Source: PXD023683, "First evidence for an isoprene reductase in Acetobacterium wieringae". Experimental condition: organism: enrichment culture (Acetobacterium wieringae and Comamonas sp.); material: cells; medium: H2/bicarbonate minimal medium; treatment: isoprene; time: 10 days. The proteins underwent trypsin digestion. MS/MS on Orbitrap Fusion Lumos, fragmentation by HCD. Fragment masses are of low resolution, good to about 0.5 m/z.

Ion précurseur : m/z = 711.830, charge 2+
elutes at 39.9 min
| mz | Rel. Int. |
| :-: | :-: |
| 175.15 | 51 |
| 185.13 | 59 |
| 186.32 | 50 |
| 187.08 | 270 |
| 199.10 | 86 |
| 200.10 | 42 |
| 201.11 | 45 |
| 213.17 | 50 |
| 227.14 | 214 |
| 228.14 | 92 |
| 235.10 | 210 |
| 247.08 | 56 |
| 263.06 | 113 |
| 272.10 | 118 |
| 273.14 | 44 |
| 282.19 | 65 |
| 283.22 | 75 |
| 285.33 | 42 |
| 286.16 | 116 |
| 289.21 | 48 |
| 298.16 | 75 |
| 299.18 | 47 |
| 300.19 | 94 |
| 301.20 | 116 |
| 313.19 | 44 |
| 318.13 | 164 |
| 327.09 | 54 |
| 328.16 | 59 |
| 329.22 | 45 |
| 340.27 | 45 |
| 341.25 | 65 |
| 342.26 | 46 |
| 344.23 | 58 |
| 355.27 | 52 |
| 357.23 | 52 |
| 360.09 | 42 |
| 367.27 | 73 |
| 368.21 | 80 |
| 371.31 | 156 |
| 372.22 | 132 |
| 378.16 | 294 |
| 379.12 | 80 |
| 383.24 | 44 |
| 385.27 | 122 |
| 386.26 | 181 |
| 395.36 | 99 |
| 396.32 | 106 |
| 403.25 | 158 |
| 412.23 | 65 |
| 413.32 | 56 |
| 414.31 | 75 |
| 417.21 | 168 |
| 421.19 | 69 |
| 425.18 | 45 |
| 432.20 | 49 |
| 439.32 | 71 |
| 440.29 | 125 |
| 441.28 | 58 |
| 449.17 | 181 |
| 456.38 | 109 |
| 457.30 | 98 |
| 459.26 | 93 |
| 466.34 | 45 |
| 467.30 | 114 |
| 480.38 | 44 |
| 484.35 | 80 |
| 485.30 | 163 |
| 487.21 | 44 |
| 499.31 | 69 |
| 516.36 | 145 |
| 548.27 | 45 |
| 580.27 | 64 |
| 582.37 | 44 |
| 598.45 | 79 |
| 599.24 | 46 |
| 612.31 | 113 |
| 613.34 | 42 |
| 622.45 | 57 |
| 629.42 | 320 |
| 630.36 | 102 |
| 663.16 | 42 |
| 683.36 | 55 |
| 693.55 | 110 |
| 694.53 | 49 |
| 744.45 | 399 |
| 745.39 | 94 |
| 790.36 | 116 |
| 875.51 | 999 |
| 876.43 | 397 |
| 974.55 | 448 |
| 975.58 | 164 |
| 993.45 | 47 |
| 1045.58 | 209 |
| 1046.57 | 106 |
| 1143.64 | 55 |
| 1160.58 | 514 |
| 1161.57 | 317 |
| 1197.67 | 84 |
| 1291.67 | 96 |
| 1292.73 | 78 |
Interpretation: MMDAVMDLLNNR
Conf.: confident
Lower-ranked matches: none found
Chemical formula: C57H99N17O19S3
Calculated mass: 1421.6465 Da
Share of listed intensity explained: 55%
Backbone bonds with an ion: 11 of 11
Observed mass: 1421.645 Da
Order not fixed by the main ion series: none
Explained peaks:
m/z 175.15: y1
m/z 235.10: a2
m/z 263.06: b2
m/z 272.10: y2-NH3
m/z 289.21: y2
m/z 360.09: b3-H2O
m/z 378.16: b3
m/z 379.12: b3 M+1
m/z 385.27: y3-H2O
m/z 386.26: y3-NH3
m/z 403.25: y3
m/z 421.19: a4
m/z 449.17: b4
m/z 499.31: y4-NH3
m/z 516.36: y4
m/z 548.27: b5
m/z 612.31: y5-NH3
m/z 613.34: y5-NH3 M+1
m/z 629.42: y5
m/z 630.36: y5 M+1
m/z 744.45: y6
m/z 745.39: y6 M+1
m/z 875.51: y7
m/z 876.43: y7 M+1
m/z 974.55: y8
m/z 975.58: y8 M+1
m/z 1045.58: y9
m/z 1046.57: y9 M+1
m/z 1143.64: y10-NH3
m/z 1160.58: y10
m/z 1161.57: y10 M+1
m/z 1291.67: y11
m/z 1292.73: y11 M+1